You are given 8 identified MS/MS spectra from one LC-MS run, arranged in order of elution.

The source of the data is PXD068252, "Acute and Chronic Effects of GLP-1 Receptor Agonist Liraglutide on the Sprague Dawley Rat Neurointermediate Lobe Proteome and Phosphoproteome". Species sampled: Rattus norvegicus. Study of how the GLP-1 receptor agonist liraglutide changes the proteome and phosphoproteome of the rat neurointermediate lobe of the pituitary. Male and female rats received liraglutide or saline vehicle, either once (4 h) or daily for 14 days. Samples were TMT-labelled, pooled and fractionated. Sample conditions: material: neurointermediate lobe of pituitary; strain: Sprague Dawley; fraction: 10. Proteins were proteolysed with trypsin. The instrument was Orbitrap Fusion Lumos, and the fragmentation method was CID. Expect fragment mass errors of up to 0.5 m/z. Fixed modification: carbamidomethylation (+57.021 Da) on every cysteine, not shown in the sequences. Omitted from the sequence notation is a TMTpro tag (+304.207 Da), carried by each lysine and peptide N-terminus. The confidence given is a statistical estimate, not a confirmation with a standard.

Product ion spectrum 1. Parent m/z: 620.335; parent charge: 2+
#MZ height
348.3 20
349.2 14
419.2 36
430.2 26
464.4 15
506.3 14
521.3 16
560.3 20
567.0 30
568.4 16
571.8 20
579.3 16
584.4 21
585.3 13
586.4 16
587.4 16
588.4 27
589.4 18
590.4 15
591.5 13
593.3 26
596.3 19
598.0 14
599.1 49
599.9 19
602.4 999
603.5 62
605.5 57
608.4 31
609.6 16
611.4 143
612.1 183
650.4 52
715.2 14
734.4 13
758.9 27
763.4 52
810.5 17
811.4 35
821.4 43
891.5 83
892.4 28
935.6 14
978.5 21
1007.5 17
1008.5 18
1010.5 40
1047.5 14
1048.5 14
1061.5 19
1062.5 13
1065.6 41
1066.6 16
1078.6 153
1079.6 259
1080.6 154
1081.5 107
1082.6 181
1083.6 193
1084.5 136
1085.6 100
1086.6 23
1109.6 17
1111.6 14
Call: NSSGLQSSR - high, 90%
PTMs: only the fixed ones; Measured neutral mass: 1238.655 Da
Fragment matches: b(1) = 419.2, b(3) = 593.3, precursor-H2O^2 = 611.4, precursor-NH3^2 = 612.1, b(4) = 650.4, b(5) = 763.4, y(8) = 821.4, b(6) = 891.5, b(6)+i = 892.4, b(7) = 978.5, b(8) = 1065.6, b(8)+i = 1066.6

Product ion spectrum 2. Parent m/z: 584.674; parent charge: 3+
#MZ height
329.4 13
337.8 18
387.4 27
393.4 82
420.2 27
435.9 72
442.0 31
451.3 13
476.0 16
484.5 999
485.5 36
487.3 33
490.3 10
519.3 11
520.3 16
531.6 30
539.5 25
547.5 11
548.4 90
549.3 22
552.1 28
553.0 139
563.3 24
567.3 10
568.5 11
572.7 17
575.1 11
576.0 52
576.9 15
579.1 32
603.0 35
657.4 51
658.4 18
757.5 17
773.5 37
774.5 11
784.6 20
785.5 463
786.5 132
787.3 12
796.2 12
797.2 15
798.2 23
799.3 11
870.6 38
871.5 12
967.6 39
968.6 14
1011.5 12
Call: SQHQPPPQPK - very high, 99%
PTMs: only the fixed ones; Measured neutral mass: 1751.000 Da
Fragment matches: y(4)^2 = 387.4, b(4)^2 = 393.4, y(5)^2 = 435.9, b(5)^2 = 442.0, y(6)^2 = 484.5, y(2) = 548.4, y(2)+i = 549.3, b(8)^2 = 603.0, b(3) = 657.4, b(3)+i = 658.4, y(4) = 773.5, y(4)+i = 774.5, b(4) = 785.5, b(4)+i = 786.5, y(5) = 870.6, y(5)+i = 871.5, y(6) = 967.6, y(6)+i = 968.6

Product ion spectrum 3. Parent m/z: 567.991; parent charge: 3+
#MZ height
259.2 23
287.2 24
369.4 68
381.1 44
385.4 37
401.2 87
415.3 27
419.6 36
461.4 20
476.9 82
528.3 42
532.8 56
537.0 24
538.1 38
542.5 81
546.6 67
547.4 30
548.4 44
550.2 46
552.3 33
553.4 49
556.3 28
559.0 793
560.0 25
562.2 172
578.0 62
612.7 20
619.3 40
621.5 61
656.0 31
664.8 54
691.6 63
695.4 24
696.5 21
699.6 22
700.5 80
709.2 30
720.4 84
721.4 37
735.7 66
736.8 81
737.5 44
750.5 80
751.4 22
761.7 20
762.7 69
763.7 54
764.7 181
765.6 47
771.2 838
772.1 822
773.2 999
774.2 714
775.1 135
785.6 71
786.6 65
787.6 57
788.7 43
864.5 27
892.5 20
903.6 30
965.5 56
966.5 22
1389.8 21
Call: KTNMASSAQR - high, 90%
PTMs: only the fixed ones; Measured neutral mass: 1700.951 Da
Fragment matches: b(1)^2 = 369.4, y(4) = 461.4, b(3)^2 = 476.9, b(4)^2 = 542.5, y(5) = 548.4, precursor-H2O^3 = 562.2, b(5)^2 = 578.0, y(6) = 619.3, b(6)^2 = 621.5, b(7)^2 = 664.8, b(8)^2 = 700.5, b(1) = 737.5, y(7) = 750.5, y(7)+i = 751.4, b(9)^2 = 764.7, y(8) = 864.5, y(9) = 965.5, y(9)+i = 966.5

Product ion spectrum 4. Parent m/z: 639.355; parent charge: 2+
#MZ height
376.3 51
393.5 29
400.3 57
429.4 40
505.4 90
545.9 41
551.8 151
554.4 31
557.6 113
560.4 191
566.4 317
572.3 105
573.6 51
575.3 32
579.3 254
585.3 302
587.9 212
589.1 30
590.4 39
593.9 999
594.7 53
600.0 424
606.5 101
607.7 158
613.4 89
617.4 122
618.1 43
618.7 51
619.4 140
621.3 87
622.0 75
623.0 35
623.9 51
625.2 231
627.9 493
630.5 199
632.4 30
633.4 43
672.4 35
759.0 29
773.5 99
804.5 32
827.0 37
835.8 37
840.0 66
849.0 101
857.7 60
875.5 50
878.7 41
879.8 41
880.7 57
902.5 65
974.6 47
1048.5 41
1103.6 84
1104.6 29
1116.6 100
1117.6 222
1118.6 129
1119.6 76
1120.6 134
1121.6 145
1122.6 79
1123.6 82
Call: AETPTAVER - high, 90%
PTMs: only the fixed ones; Measured neutral mass: 1276.695 Da
Fragment matches: b(1) = 376.3, b(2) = 505.4, y(5) = 575.3, b(3) = 606.5, precursor-H2O^2 = 630.5, y(6) = 672.4, y(7) = 773.5, b(5) = 804.5, b(6) = 875.5, y(8) = 902.5, b(7) = 974.6, b(8) = 1103.6, b(8)+i = 1104.6

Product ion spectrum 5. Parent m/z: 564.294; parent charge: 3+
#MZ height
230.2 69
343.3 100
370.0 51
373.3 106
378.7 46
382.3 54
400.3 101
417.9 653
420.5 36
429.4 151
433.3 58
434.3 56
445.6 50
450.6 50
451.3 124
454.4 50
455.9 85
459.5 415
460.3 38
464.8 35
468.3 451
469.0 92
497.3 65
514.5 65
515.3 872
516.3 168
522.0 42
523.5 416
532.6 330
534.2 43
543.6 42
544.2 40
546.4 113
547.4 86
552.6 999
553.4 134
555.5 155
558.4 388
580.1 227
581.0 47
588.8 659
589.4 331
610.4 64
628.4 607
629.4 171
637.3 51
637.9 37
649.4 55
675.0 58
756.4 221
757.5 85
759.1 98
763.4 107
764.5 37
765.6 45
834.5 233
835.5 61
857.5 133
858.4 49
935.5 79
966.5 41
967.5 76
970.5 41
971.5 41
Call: EQSNATQLDGPAR - very high, 99%
PTMs: only the fixed ones; Measured neutral mass: 1689.860 Da
Fragment matches: y(3) = 343.3, y(7)^2 = 378.7, y(4) = 400.3, b(5)^2 = 417.9, y(8)^2 = 429.4, y(9)-H2O^2 = 455.9, b(6)-H2O^2 = 459.5, y(9)^2 = 464.8, b(6)^2 = 468.3, y(5)-H2O = 497.3, y(5) = 515.3, y(5)+i = 516.3, y(10)^2 = 522.0, b(7)-H2O^2 = 523.5, b(7)^2 = 532.6, precursor-H2O^3 = 558.4, b(8)-H2O^2 = 580.1, b(8)^2 = 588.8, y(6)-H2O = 610.4, y(6) = 628.4, b(9)-H2O^2 = 637.3, b(3) = 649.4, b(10)^2 = 675.0, y(7) = 756.4, y(7)+i = 757.5, b(12)^2 = 759.1, b(4) = 763.4, b(4)+i = 764.5, b(5) = 834.5, b(5)+i = 835.5, y(8) = 857.5, y(8)+i = 858.4, b(6) = 935.5

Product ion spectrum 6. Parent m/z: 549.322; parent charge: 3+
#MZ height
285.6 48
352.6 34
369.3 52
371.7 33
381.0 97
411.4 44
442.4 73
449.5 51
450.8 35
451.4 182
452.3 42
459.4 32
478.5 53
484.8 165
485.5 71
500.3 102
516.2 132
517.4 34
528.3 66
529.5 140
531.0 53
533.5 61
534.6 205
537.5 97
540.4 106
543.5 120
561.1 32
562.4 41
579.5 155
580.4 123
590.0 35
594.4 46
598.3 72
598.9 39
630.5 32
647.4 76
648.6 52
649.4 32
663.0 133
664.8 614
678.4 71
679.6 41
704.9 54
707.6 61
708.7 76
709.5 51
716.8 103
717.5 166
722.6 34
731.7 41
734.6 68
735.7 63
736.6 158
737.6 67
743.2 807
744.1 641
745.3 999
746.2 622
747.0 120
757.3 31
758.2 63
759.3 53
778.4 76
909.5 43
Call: KYVMGHFR - very high, 99%
PTMs: only the fixed ones; Measured neutral mass: 1644.944 Da
Fragment matches: b(3)^2 = 500.3, y(4) = 516.2, precursor-H2O^3 = 543.5, b(6)^2 = 663.0, b(7)^2 = 736.6, y(7) = 909.5

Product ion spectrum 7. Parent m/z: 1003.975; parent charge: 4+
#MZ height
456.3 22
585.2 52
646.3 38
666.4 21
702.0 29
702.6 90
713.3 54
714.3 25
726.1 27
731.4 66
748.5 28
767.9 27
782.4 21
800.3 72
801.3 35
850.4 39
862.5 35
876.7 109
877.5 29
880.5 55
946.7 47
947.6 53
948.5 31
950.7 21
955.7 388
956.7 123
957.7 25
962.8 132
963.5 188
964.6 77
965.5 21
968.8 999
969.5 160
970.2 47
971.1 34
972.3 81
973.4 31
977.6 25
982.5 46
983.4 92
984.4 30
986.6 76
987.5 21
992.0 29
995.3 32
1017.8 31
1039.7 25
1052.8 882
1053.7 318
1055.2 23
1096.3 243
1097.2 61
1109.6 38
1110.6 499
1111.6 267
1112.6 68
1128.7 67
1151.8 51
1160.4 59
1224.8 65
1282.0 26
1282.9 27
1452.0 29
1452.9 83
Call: DSLDDLFPNEDEQSPAPSPGGGDVAAQHGGYEIPAR - high, 90%
PTMs: only the fixed ones; Measured neutral mass: 4011.871 Da
Fragment matches: y(4) = 456.3, y(6) = 748.5, b(5) = 850.4, y(8) = 862.5, y(18)^2 = 876.7, b(14)^2 = 955.7, b(6) = 963.5, b(6)+i = 964.6, y(20)^2 or y(29)^3 = 968.8, y(9)-NH3 = 982.5, y(22)^2 = 1052.8, y(23)^2 = 1096.3, y(10)-H2O = 1109.6, b(7) = 1110.6, b(7)+i = 1111.6, y(25)^2 = 1224.8, y(26)^2 = 1282.0

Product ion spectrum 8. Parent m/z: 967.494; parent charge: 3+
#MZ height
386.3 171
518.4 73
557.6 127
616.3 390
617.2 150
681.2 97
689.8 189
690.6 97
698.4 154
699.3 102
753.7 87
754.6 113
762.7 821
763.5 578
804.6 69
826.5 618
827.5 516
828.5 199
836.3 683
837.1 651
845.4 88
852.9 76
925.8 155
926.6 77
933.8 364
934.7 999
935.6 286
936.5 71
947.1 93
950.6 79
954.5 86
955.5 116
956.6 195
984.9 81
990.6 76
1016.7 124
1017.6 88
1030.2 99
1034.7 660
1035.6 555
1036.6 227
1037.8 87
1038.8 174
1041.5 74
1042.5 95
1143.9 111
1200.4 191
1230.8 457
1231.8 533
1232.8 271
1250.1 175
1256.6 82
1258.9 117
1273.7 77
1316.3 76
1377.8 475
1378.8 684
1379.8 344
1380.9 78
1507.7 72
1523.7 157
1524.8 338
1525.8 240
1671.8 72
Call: LDLSAETPVFPGNGDEQPLTENPR - high, 90%
PTMs: only the fixed ones; Measured neutral mass: 2899.460 Da
Fragment matches: y(3) = 386.3, y(5) = 616.3, y(5)+i = 617.2, y(14)^2 = 762.7, b(5) = 804.6, y(7) = 826.5, y(15)^2 = 836.3, b(6) or y(17)^2 = 933.8, y(8) = 954.5, y(18)^2 = 984.9, b(7)-H2O = 1016.7, b(7)-H2O+i = 1017.6, b(7) = 1034.7, b(9) = 1230.8, b(10) = 1377.8, y(14) = 1523.7